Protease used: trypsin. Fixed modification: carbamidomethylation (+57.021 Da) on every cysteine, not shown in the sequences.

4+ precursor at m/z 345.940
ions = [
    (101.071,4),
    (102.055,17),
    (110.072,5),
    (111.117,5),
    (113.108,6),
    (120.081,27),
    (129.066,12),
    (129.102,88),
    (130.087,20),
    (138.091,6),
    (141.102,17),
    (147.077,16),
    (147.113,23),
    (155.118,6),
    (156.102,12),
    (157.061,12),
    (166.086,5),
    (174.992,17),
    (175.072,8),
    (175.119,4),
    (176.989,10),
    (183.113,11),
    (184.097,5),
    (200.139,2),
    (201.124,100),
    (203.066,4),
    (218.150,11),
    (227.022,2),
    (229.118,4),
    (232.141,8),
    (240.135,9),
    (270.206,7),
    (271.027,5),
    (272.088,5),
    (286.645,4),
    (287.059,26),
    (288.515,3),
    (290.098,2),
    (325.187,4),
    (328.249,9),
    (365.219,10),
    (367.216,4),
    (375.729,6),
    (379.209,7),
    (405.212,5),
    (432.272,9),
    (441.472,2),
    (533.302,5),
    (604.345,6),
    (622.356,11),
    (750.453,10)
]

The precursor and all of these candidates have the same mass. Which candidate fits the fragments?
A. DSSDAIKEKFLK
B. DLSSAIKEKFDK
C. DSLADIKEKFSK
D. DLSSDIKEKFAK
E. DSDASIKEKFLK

Candidate D, DLSSDIKEKFAK. The b and y ion matches total 3 for A, 3 for B, 3 for C, 11 for D and 2 for E.

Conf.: secure
Identified fragments:
ion	m/z
imm(E)	102.055
imm(F)	120.081
y1-H2O+	129.102
y1-NH3+	130.087
int(SS-CO)	147.077
y1+	147.113
int(SS-H2O)	157.061
int(SS)	175.072
y3++	183.113
y2-H2O+	200.139
a2+	201.124
int(SD)	203.066
y2+	218.150
b2+	229.118
int(SSD-H2O)	272.088
y7+++	288.515
int(SSD)	290.098
y3+	365.219
y6-NH3++	367.216
y6++	375.729
int(EKF)	405.212
y7++	432.272
y9++	533.302
y5-H2O+	604.345
y5+	622.356
y6+	750.453